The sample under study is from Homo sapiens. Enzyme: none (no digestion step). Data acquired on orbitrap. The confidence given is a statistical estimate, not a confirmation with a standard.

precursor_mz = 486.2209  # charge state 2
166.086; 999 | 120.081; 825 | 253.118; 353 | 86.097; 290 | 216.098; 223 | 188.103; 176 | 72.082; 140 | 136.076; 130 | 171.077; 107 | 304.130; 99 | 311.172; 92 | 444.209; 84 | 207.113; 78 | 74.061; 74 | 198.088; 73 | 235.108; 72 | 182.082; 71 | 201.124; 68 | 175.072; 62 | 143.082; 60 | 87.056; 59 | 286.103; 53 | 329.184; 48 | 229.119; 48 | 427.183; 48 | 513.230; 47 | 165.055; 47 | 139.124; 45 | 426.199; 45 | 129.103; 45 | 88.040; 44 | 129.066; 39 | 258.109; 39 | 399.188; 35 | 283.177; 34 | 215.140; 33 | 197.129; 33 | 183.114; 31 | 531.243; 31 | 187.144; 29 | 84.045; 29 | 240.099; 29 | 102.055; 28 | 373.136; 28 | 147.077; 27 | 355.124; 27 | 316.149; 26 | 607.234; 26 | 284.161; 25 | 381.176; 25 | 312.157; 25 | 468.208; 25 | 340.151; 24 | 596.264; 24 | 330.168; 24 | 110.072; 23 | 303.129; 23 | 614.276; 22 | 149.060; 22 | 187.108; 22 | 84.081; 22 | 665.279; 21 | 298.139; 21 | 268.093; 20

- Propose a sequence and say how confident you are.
  NTIDSTSSF 99%

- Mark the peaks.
  166.09  y1
253.12  y2
340.15  y3
216.10  b2
329.18  b3
444.21  b4
531.24  b5
235.11  y2-H2O
198.09  b2-H2O
311.17  b3-H2O
312.16  b3-NH3
426.20  b4-H2O
427.18  b4-NH3
513.23  b5-H2O
614.28  b6-H2O
87.06  a1
188.10  a2
147.08  SS-CO internal
175.07  SS internal
187.14  TI-CO internal
197.13  TI-H2O internal
201.12  ID-CO internal
215.14  TI internal
229.12  ID internal
298.14  IDS-H2O internal
316.15  IDS internal
330.17  TID internal
74.06  imm T
86.10  imm L/I
88.04  imm D
120.08  imm F

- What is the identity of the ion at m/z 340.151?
  The annotation at m/z 340.151 is y3, which stands for the last 3 residues (SSF), charge 1+.

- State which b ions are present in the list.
  b2, b3, b4 and b5.

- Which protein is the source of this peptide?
  CDK5 and ABL1 enzyme substrate 1 (CABLES1, Q8TDN4), residues 414 to 422.